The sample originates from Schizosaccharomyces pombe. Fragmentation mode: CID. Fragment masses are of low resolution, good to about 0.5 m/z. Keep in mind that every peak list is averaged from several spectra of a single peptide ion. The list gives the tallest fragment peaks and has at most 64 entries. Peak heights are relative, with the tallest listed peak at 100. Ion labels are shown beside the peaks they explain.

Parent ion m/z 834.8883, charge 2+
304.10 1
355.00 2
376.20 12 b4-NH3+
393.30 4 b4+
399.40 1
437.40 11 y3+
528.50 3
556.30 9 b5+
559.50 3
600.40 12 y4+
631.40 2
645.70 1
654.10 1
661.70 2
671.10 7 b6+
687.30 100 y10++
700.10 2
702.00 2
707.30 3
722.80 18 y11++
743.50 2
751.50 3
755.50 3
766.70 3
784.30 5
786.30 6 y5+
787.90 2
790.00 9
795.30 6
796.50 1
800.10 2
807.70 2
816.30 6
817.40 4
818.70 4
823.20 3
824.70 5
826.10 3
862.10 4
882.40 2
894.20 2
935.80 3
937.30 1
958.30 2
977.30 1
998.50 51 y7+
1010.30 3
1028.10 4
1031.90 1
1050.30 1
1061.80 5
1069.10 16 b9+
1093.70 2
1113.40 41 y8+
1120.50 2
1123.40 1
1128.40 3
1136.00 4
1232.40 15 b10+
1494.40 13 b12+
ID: E[Glu->pyro-Glu]LAPYDPDWYYVR
Probability: 0.99
Monoisotopic mass: 1667.7620 Da | Bonds covered: 9 of 12 | Order not fixed by the main ion series: E1-L2, P7-D8, Y11-V12